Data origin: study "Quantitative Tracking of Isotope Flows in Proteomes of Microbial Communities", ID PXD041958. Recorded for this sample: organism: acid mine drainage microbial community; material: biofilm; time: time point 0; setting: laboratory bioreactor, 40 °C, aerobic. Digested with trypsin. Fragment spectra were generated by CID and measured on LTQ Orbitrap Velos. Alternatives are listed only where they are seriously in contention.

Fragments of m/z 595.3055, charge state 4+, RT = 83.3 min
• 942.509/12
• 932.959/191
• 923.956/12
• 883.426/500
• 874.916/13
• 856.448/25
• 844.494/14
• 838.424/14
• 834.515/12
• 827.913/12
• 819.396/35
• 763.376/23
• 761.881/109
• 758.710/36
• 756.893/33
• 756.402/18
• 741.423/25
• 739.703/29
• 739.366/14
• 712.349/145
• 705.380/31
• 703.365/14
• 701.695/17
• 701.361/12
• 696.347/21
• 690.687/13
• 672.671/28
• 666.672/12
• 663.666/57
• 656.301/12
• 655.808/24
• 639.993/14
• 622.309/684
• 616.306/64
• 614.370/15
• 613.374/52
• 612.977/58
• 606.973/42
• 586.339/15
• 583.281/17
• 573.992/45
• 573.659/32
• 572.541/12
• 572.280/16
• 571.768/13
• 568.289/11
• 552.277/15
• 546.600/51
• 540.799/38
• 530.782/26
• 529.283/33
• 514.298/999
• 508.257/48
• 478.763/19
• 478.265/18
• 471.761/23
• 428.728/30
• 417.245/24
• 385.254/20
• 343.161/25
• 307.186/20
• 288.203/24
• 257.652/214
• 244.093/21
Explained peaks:
288.203	y(2) +LR
417.245	y(3) +E
514.298	y(4) +P
257.652	y(4)++
307.186	y(5)++ +V
741.423	y(6) +Q
856.448	y(7) +D
428.728	y(7)++
478.265	y(8)++ +V
655.808	b(11)++
712.349	b(12)++ +I
761.881	b(13)++ +V
508.257	b(13)+++
819.396	b(14)++ +D
546.600	b(14)+++
883.426	b(15)++ +Q
932.959	b(16)++ +V
622.309	b(16)+++
874.916	b(15)-NH3++
923.956	b(16)-H2O++
244.093	DQ internal
343.161	VDQ internal
478.763	y(8)++ iso1
Assignment: FKEMKDFTPDAIVDQVPELR
ID confidence: 0.90
Share of listed intensity explained: 77%
Backbone bonds with an ion: 8 of 19
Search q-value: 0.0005
Stretches of unproven order: F1-A11, L19-R20